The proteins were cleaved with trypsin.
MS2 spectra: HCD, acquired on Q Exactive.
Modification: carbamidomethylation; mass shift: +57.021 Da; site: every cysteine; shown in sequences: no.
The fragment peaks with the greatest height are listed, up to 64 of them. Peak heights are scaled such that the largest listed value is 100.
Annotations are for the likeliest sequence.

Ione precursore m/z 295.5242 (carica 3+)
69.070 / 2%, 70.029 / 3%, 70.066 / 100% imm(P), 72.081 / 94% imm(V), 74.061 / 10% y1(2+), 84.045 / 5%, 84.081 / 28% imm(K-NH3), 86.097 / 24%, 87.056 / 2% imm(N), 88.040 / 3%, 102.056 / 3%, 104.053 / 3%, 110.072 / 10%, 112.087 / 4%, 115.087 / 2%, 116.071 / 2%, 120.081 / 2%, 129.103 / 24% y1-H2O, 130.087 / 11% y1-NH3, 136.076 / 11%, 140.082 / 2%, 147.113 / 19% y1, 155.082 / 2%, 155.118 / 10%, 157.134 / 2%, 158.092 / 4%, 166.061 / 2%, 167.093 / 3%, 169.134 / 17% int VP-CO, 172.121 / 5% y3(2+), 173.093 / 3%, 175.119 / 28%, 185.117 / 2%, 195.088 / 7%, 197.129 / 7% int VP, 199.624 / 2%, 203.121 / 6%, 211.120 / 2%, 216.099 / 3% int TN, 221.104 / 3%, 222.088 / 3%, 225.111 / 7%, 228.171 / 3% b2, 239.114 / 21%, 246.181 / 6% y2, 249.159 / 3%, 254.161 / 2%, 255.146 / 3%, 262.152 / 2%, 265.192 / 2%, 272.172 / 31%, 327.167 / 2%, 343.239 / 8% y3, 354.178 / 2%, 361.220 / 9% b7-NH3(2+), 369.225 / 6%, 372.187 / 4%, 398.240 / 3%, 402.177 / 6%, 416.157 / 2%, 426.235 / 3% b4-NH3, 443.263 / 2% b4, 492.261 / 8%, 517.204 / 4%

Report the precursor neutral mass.
M = (m/z − 1.00728) × 3 = 883.551 Da.

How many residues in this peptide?
Residue count: 8.

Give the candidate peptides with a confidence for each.
VKTNVPVK
Chance of being right: 90%

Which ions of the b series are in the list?
b2 and b4.

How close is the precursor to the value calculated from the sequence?
m/z calculated: 295.5236. Resulting error: +1.9 ppm.

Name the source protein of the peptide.
RNA-binding protein Raly (RALY, Q9UKM9), residues 158 to 165.

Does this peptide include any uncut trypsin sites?
The number of missed sites is 1: after K2.